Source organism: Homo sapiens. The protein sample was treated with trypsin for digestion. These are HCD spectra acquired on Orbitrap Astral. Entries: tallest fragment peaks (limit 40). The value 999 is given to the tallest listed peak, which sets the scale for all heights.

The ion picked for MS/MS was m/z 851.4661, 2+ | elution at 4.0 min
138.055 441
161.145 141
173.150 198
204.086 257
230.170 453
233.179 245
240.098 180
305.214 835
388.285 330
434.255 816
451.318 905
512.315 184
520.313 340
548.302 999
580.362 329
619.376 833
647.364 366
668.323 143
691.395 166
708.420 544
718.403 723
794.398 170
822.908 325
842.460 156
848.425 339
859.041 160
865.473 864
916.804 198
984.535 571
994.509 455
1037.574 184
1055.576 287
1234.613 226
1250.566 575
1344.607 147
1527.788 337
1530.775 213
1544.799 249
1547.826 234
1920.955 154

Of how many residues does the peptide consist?
The peptide is 9 residues long.

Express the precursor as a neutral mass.
The value is 1700.918 Da, the product of (m/z − 1.00728) and 2.

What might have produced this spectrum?
- (tmtpro)-ENVAFEQEK(tmtpro): firm

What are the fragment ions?
intact tag (305.214), b1 (434.255), y1 (451.318), b2 (548.302), y2 (580.362), a3 (619.376), b3 (647.364), y3-NH3 (691.395), y3 (708.420), b4 (718.403), precursor-H2O++ (842.460), b5 (865.473), y5 (984.535), b6 (994.509), y6 (1055.576)

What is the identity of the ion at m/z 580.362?
The signal at m/z 580.362 corresponds to y2, namely the last 2 residues (EK), charge 1+.